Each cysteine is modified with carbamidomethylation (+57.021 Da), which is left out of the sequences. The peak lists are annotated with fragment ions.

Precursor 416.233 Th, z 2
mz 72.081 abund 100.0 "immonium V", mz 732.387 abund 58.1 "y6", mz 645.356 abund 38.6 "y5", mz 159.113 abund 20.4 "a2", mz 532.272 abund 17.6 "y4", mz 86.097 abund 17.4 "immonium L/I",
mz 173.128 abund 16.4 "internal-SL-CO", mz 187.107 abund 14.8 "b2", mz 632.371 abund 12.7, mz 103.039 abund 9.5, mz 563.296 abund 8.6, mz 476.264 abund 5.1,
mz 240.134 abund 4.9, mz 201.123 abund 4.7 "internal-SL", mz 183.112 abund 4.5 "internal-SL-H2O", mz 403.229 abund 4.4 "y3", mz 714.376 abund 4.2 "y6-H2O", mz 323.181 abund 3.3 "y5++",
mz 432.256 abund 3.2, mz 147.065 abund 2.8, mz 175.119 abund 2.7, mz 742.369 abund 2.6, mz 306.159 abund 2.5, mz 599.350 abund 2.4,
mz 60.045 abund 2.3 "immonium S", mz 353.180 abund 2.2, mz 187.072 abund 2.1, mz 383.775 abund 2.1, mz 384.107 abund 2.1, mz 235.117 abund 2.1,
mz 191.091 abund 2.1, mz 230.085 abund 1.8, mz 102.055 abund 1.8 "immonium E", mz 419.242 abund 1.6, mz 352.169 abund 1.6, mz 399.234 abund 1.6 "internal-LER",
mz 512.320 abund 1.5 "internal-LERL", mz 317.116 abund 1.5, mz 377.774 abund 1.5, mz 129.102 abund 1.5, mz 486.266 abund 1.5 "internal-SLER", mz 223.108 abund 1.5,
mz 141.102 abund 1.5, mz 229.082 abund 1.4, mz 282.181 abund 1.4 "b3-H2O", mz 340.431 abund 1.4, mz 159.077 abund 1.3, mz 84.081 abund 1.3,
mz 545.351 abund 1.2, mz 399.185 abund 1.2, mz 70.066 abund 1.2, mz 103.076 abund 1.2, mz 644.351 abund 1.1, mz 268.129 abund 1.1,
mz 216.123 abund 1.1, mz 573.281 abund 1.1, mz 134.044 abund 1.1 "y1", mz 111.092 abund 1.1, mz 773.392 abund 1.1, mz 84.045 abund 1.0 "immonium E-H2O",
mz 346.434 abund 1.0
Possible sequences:
1) VSLERLD, near certain, 98%
Chemical formula: C35H62N10O13 | Theoretical neutral mass: 830.4498 Da | Share of listed intensity explained: 76% | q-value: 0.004 | Protein: Transcription intermediary factor 1-beta (TRIM28, Q13263) | Residues: 488-494 | Protein's organism: Homo sapiens | Measured neutral mass: 830.451 Da | Order not shown by the fragments: R5-L6

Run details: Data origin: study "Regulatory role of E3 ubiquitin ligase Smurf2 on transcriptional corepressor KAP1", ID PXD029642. The sample under study is from Homo sapiens. Experimental condition: strain: HEK293T; material: cells; genotype: FLAG-KAP1 overexpression. Digestion protease: trypsin. Mass spectrometer Q Exactive, fragmentation HCD.